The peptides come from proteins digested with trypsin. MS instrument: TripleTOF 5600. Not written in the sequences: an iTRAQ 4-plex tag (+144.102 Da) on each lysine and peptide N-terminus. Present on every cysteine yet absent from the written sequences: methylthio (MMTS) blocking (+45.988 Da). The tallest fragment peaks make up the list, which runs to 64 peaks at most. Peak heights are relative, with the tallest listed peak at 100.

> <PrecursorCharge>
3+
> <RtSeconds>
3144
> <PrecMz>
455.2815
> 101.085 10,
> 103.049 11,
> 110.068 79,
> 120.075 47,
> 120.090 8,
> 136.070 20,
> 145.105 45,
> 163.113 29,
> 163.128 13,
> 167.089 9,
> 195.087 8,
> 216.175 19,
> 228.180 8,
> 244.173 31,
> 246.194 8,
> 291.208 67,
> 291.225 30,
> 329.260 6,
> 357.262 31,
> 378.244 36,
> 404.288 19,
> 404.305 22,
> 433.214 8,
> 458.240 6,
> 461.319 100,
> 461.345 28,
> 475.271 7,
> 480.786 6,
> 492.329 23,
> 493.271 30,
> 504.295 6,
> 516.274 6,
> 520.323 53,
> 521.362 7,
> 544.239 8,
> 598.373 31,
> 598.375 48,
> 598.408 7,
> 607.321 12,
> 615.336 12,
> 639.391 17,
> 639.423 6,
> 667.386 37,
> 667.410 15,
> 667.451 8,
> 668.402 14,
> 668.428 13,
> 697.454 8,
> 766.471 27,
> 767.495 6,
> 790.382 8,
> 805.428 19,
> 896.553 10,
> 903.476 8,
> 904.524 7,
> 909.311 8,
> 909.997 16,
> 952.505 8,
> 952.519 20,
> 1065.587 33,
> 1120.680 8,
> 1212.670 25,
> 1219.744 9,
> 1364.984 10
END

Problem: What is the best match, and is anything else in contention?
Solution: {"VLYFVHGLK": "99%"}

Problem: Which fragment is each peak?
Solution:
  244.173 b1
  329.260 a2
  357.262 b2
  404.305 y2
  461.319 y3
  492.329 a3
  504.295 y7++
  520.323 b3
  598.375 y4
  667.386 b4
  697.454 y5
  766.471 b5
  1120.680 y8